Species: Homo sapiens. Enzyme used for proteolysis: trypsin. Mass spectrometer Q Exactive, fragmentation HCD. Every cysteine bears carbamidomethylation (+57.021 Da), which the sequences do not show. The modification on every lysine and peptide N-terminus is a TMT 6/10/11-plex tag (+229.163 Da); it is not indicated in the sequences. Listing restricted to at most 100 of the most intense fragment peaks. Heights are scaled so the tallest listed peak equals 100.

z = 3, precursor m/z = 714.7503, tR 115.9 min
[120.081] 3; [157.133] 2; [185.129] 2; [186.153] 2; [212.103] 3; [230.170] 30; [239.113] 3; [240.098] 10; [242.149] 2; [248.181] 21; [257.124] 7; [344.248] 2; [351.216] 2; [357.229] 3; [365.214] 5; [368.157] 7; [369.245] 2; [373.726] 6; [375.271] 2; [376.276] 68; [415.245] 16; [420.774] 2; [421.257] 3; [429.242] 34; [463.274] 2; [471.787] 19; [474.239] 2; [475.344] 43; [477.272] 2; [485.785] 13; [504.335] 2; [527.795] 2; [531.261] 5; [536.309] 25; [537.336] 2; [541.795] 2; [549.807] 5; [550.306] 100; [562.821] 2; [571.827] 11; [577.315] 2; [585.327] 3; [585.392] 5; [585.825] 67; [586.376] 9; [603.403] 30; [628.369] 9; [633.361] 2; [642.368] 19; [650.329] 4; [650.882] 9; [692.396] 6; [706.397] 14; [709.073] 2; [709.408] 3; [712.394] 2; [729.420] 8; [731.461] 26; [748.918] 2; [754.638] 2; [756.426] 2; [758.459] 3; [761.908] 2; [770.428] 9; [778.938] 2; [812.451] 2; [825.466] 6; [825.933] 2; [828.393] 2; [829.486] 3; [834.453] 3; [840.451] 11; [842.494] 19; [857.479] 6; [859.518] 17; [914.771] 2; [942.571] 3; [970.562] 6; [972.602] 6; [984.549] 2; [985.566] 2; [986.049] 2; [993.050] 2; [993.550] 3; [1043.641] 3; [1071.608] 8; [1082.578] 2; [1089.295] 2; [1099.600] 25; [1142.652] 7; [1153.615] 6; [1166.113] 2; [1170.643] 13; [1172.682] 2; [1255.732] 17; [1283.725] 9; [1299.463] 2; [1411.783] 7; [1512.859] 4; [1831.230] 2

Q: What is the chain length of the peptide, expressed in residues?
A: 14 residues.

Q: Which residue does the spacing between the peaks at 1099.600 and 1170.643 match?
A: The spacing comes out at 71.043. That corresponds to alanine (A), residue mass 71.037.

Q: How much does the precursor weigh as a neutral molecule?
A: Applying (m/z − 1.00728) × 3 yields 2141.229 Da.

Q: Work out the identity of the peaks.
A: 157.133: AL-CO internal, 185.129: AL internal, 230.170: whole tag, 242.149: QL internal, 257.124: QQ internal, 365.214: b4^2, 376.276: y1, 429.242: b5^2, 475.344: y2, 477.272: b6-NH3^2, 485.785: b6^2, 541.795: b7-NH3^2, 550.306: b7^2, 577.315: b8-NH3^2, 585.392: y3-H2O, 585.825: b8^2, 586.376: y3-NH3, 603.403: y3, 633.361: b9-H2O^2, 642.368: b9^2, 706.397: b10^2, 709.073: precursor-NH3^3, 709.408: precursor-NH3^3 M+1, 712.394: b4-NH3, 729.420: b4, 731.461: y4, 761.908: b11-NH3^2, 770.428: b11^2, 829.486: a5, 834.453: b12^2, 840.451: b5-NH3, 842.494: y5-NH3, 857.479: b5, 859.518: y5, 942.571: a6, 970.562: b6, 972.602: y6, 1043.641: y7, 1071.608: a7, 1082.578: b7-NH3, 1099.600: b7, 1142.652: a8, 1153.615: b8-NH3, 1170.643: b8, 1172.682: y8, 1255.732: a9, 1283.725: b9, 1411.783: b10

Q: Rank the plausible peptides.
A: RQSQQLEALQQQVK
Match confidence: confident, 99%

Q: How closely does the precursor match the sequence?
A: m/z calculated: 714.7514. Resulting error: -1.5 ppm.

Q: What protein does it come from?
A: Ankycorbin (RAI14, Q9P0K7), residues 913 to 926.

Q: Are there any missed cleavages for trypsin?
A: 1, C-terminal to R1.

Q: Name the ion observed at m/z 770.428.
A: Assignment for m/z 770.428: b11^2, i.e. the first 11 residues (RQSQQLEALQQ), charge 2+.